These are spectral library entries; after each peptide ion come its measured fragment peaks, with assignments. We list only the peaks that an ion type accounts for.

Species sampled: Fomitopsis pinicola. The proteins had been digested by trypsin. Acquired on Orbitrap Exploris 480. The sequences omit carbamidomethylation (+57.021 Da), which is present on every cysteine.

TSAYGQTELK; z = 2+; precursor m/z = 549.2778
129.102(37) "y1-H2O"
136.075(66) "Imm-Y"
147.114(18) "y1"
161.092(100) "a2"
171.076(84) "b2-H2O"
189.087(63) "b2"
242.114(64) "b3-H2O"
260.196(22) "y2"
490.289(22) "y4"
675.368(95) "y6"
838.427(88) "y7"
909.473(55) "y8"
Confidence: confident, 99%

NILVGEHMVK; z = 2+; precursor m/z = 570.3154
129.103(10) "y1-H2O"
147.113(7) "y1"
200.139(100) "a2"
228.134(39) "b2"
324.132(9) "int GEH"
341.220(11) "b3"
455.171(8) "int GEHM"
514.281(9) "y4"
700.347(20) "y6"
799.416(25) "y7"
912.501(42) "y8"
Confidence: confident, 99%